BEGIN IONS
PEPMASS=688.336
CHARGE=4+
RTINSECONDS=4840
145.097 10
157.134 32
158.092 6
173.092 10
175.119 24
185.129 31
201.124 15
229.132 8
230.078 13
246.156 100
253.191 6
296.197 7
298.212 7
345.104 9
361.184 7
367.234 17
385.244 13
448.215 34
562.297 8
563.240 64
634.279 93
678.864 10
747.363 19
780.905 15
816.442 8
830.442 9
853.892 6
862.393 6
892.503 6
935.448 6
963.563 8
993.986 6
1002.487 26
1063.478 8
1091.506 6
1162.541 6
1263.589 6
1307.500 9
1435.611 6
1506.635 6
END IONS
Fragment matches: 157.134 [a2], 158.092 [y1-NH3], 175.119 [y1], 185.129 [b2], 201.124 [int(LS)], 229.132 [y2-NH3], 230.078 [int(ND)], 246.156 [y2], 298.212 [b3], 345.104 [int(NDD)], 361.184 [y3], 367.234 [b4-H2O], 385.244 [b4], 448.215 [y4], 563.240 [y5], 634.279 [y6], 678.864 [b13 2+], 747.363 [y7], 780.905 [b15 2+], 830.442 [b16 2+], 862.393 [y8], 1002.487 [b19 2+]
Peptide call: ALLSLAKGDRSEDFGVNDDLADSDAR
Chance of being right: 99%
Monoisotopic mass: 2749.3155 Da
Share of listed intensity explained: 81%
Cleavages seen: 14 of 25
Residues the ladder does not order: A1-L2, L5-D13, F14-G15, N17-D18

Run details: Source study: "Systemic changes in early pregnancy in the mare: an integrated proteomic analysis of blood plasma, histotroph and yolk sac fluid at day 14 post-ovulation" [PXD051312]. The material is from Equus caballus. Proteins were digested with trypsin. The experiment used HCD for fragmentation.